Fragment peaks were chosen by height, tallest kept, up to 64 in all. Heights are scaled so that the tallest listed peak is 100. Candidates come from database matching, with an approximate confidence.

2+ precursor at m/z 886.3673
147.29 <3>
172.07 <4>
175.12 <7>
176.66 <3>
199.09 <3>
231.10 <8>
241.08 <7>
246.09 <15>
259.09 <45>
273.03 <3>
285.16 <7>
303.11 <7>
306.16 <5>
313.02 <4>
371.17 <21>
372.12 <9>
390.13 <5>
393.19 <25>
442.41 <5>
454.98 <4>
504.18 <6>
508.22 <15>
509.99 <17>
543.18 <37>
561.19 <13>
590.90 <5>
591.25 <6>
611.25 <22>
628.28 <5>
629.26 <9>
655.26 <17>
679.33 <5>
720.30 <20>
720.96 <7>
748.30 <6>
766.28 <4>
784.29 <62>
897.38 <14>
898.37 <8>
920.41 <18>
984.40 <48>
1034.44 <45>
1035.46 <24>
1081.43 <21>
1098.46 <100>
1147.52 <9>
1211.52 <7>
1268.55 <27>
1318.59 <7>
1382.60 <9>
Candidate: EEMNGINSIEM[Oxidation]DSMR, 0.99
Precursor mass error: -1.3 ppm | Explained intensity: 74% | Protein: Ubiquitin carboxyl-terminal hydrolase 1 (USP1, O94782) | Location: 241-255 | Order not fixed by the main ion series: none
What each peak is:
- 175.12: y1
- 306.16: y2
- 393.19: y3
- 508.22: y4
- 655.26: y5
- 784.29: y6
- 897.38: y7
- 984.40: y8
- 1098.46: y9
- 1211.52: y10
- 1268.55: y11
- 1382.60: y12
- 259.09: b2
- 390.13: b3
- 504.18: b4
- 561.19: b5
- 591.25: y5-CH4SO
- 720.30: y6-CH4SO
- 766.28: y6-H2O
- 920.41: y8-CH4SO
- 1081.43: y9-NH3
- 1318.59: y12-CH4SO
- 241.08: b2-H2O
- 372.12: b3-H2O
- 543.18: b5-H2O
- 231.10: a2
- 172.07: int NG
- 246.09: int MN
- 285.16: int NGI
- 303.11: int MNG

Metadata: The sample was taken from Homo sapiens. Proteins were proteolysed with trypsin. The spectra were recorded with HCD fragmentation.